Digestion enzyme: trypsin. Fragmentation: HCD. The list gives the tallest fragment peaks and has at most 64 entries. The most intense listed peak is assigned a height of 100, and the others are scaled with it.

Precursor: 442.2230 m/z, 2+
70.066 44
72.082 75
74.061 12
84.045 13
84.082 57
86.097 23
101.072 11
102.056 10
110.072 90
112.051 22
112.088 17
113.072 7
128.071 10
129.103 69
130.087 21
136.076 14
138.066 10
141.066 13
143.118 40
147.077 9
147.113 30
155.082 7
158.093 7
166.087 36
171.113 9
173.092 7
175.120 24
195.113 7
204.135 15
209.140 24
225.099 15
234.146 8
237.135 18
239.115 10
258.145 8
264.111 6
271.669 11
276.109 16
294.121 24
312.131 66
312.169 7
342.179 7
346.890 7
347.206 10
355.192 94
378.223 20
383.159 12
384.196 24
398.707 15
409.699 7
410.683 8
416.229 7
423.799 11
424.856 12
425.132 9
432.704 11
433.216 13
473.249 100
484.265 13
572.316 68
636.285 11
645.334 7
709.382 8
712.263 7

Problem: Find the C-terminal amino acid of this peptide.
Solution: R = arginine.

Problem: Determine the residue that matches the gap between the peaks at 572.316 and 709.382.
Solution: The gap amounts to 137.066; the matching residue is histidine (H) at residue mass 137.059.

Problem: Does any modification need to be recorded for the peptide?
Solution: No.

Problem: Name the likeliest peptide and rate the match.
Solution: SSHVGSGPR
ID confidence: 99%
Other possibilities: -

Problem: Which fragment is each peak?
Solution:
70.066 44 imm. P
72.082 75 imm. V
74.061 12 ?
84.045 13 ?
84.082 57 ?
86.097 23 ?
101.072 11 ?
102.056 10 ?
110.072 90 imm. H
112.051 22 ?
112.088 17 imm. R-NH3
113.072 7 ?
128.071 10 ?
129.103 69 ?
130.087 21 ?
136.076 14 ?
138.066 10 ?
141.066 13 ?
143.118 40 ?
147.077 9 a2
147.113 30 ?
155.082 7 int GP
158.093 7 y1-NH3
166.087 36 ?
171.113 9 ?
173.092 7 ?
175.120 24 y1
195.113 7 ?
204.135 15 ?
209.140 24 int HV-CO
225.099 15 int SH
234.146 8 ?
237.135 18 int HV
239.115 10 ?
258.145 8 ?
264.111 6 ?
271.669 11 ?
276.109 16 ?
294.121 24 b3-H2O
312.131 66 b3
312.169 7 y3-NH3
342.179 7 ?
346.890 7 ?
347.206 10 ?
355.192 94 y7++
378.223 20 ?
383.159 12 ?
384.196 24 ?
398.707 15 y8++
409.699 7 ?
410.683 8 ?
416.229 7 y4
423.799 11 ?
424.856 12 ?
425.132 9 ?
432.704 11 ?
433.216 13 precursor-H2O++
473.249 100 y5
484.265 13 ?
572.316 68 y6
636.285 11 ?
645.334 7 ?
709.382 8 y7
712.263 7 ?

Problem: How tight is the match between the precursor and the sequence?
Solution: The calculated m/z is 442.2227, so the error is +0.8 ppm.

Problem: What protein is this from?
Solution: U8 snoRNA-decapping enzyme (NUDT16, Q96DE0), residues 97 to 105.

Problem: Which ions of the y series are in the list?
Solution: y1, y4, y5, y6, y7 and y8.